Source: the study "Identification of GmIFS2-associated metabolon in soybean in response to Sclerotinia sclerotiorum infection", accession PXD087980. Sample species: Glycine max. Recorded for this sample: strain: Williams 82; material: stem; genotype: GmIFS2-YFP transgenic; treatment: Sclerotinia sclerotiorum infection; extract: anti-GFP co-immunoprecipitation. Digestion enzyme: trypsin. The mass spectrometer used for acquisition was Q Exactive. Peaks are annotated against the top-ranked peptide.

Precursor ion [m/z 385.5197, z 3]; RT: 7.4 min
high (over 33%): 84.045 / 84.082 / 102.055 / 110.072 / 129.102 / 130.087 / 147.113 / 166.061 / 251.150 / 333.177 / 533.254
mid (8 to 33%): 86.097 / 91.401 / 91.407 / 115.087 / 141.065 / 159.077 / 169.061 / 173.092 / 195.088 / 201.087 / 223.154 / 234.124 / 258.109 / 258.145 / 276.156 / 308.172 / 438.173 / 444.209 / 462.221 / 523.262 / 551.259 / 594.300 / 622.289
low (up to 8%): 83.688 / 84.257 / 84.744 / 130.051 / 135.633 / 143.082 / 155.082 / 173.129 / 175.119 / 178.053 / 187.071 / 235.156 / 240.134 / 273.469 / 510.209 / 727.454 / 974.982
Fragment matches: y1 = 147.11, y2 = 276.16, y3 = 333.18, y4 = 462.22, y5 = 533.25, b2 = 251.15, b3 = 308.17, b6 = 551.26, b7 = 622.29, y1-H2O = 129.10, y1-NH3 = 130.09, y2-H2O = 258.15, y4-H2O = 444.21, a2 = 223.15, a6 = 523.26, a7 = 594.30, internal AA-CO = 115.09, internal AA = 143.08, internal GE-CO = 159.08, internal GE-H2O = 169.06, internal AE-CO = 173.09, internal GE = 187.07, internal HG = 195.09, internal AE = 201.09, internal AEG = 258.11, immonium E-H2O = 84.05, immonium K-NH3 = 84.08, immonium L/I = 86.10, immonium E = 102.06, immonium H = 110.07
Peptide: IHGEGGAAEGEK
Certainty: confident, 99%
Not ruled out: none in contention
Elemental formula: C47H75N15O19
Theoretical neutral mass: 1153.5364 Da
Precursor mass error: +0.8 ppm
Matched intensity: 82%
Backbone bonds with an ion: 8 of 11
Precursor neutral mass: 1153.537 Da